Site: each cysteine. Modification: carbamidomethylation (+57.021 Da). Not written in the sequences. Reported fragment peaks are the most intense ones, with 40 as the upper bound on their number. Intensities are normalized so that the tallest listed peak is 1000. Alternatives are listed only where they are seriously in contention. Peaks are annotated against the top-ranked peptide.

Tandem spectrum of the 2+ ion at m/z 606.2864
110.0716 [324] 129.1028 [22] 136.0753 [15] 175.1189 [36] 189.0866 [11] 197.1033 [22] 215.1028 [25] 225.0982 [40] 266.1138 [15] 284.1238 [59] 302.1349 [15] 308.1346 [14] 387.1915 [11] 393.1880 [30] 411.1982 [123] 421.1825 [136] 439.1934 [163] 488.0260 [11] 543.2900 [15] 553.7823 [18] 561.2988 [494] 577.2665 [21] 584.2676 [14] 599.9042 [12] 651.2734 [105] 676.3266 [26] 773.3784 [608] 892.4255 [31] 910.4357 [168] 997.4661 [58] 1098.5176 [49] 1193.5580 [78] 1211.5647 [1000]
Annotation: 175.1189 y1 +R | 561.2988 y5 | 676.3266 y6 +D | 773.3784 y7 +P | 387.1915 y7^2 | 910.4357 y8 +H | 997.4661 y9 +S | 1098.5176 y10 +T | 215.1028 b2 +[Acetyl]-AT | 302.1349 b3 +S | 439.1934 b4 +H | 651.2734 b6 +PD | 543.2900 y5-H2O | 892.4255 y8-H2O | 284.1238 b3-H2O | 421.1825 b4-H2O | 411.1982 a4 | 1211.5647 prec | 189.0866 int. TS | 197.1033 int. SH-CO | 225.0982 int. SH | 110.0716 immonium H
Top candidate: [Acetyl]-ATSHPDPTTSR
Match probability: 0.99
PTMs: acetylation on the N-terminus
Chemical formula: C49H78N16O20
Theoretical neutral mass: 1210.5578 Da
Error: +0.3 ppm
Cleavages seen: 7 of 10
Measured neutral mass: 1210.558 Da
Order not fixed by the main ion series: P7-S10

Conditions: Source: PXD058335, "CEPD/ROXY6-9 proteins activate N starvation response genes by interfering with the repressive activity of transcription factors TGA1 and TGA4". The biological source of the sample is Arabidopsis thaliana. Sample conditions: strain: Col-0; material: root; treatment: biotin 150 µM, 1 h; extract: streptavidin pull-down of biotinylated proteins. The sample was digested using trypsin. The data come from Q Exactive HF. The software merged each recognised isotope cluster into one peak at charge 1.